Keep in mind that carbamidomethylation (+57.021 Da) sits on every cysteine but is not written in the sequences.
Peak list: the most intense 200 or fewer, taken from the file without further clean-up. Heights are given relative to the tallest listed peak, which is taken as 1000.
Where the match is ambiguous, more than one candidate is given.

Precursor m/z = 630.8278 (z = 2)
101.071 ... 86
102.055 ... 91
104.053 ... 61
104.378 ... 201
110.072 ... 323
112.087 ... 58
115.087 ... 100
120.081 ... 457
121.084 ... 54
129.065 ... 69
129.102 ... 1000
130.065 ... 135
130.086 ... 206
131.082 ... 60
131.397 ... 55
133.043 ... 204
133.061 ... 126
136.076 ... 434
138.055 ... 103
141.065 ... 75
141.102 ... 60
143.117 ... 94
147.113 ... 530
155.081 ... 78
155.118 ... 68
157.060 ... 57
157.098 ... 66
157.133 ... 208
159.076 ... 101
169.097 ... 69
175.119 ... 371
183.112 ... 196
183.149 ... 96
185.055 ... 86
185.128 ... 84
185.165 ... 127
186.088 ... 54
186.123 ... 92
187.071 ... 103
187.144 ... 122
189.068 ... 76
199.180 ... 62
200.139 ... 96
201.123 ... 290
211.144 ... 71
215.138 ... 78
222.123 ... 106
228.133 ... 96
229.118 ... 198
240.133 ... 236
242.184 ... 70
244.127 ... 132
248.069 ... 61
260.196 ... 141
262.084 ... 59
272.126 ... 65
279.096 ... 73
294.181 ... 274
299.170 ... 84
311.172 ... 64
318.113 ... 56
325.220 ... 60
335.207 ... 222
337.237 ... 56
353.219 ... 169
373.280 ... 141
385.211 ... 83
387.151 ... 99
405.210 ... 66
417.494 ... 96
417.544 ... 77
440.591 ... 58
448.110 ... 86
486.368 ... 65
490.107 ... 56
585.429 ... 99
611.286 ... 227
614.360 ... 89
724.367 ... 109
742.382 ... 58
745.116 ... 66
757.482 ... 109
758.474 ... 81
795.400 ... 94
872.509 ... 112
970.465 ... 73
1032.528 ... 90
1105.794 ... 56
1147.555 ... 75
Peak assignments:
y1-18 129.102
y1 147.113
a2 201.123
y1-17 130.086
Imm-C(cam) 133.043
b2 229.118
y2 260.196
y3 373.280
y8 872.509
y7 757.482
y5 585.429
y9 1032.528
y10 1147.555
y2-18 242.184
y4 486.368
Proposed peptides:
1. LDCDGDVILLK (confident)
Mass error: -1.7 ppm | Share of listed intensity explained: 29% | Cleavages seen: 9 of 10 | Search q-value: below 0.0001 | From protein: Phosphoribosyl-AMP cyclohydrolase (hisI, Q7WDX8) | Position in protein: 79-89 | Organism: Bordetella bronchiseptica | Observed mass: 1259.641 Da | Order not fixed by the main ion series: G5-D6

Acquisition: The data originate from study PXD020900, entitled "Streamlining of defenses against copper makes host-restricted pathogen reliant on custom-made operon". The sample was obtained from Bordetella bronchiseptica. The sample: material: cells; medium: Stainer-Scholte medium. The proteins had been digested by trypsin. The mass spectrometer used for acquisition was Q Exactive.